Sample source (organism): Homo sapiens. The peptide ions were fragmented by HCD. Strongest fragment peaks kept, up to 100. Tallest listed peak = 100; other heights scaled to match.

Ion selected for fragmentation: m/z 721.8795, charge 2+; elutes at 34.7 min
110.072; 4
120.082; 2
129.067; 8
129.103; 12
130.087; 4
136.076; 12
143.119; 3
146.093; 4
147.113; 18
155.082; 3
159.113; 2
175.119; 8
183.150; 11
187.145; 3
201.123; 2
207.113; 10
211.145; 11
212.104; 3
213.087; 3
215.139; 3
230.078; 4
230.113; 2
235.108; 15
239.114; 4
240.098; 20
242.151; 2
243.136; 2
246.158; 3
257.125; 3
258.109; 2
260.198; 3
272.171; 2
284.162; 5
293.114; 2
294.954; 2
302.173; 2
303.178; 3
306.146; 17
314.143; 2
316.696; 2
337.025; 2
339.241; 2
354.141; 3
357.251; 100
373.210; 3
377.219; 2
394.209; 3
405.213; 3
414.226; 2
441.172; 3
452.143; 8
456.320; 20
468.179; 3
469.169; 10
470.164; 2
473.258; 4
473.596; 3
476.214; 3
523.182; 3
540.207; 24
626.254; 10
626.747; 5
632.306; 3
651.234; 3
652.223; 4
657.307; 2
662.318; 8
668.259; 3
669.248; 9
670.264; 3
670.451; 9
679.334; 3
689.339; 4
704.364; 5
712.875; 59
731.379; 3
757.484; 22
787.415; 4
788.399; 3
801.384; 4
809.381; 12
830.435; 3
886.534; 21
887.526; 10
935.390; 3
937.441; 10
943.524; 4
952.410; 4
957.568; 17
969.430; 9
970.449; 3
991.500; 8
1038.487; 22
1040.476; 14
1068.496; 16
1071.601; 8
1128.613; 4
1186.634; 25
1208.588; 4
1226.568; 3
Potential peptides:
* QQN[+0.9840]NAESTIVPIK - 90%
* QQNN[+0.9840]AESTIVPIK - 10%
Mods: deamidation on N3
Molecular formula: C61H103N17O23
Precursor error: +2.2 ppm
Intensity explained: 58%
Order not shown by the fragments: T8-I9
Ion assignments, taking the likeliest candidate: y1-H2O at 129.103; y1-NH3 at 130.087; y1 at 147.113; int PI-CO at 183.150; int TI-CO at 187.145; int PI at 211.145; int TI at 215.139; int N[+0.9840]N at 230.078; b2-H2O at 239.114; b2-NH3 at 240.098; b2 at 257.125; y2 at 260.198; int STI-H2O at 284.162; int STI at 302.173; y3-H2O at 339.241; b3-H2O at 354.141; y3 at 357.251; y4 at 456.320; b4-NH3 at 469.169; b5-NH3 at 540.207; b6-H2O at 668.259; b6-NH3 at 669.248; y6 at 670.451; prec-H2O++ at 712.875; y7 at 757.484; y8 at 886.534; y9 at 957.568; b9-H2O at 969.430; b10-H2O at 1068.496; y10 at 1071.601; y11 at 1186.634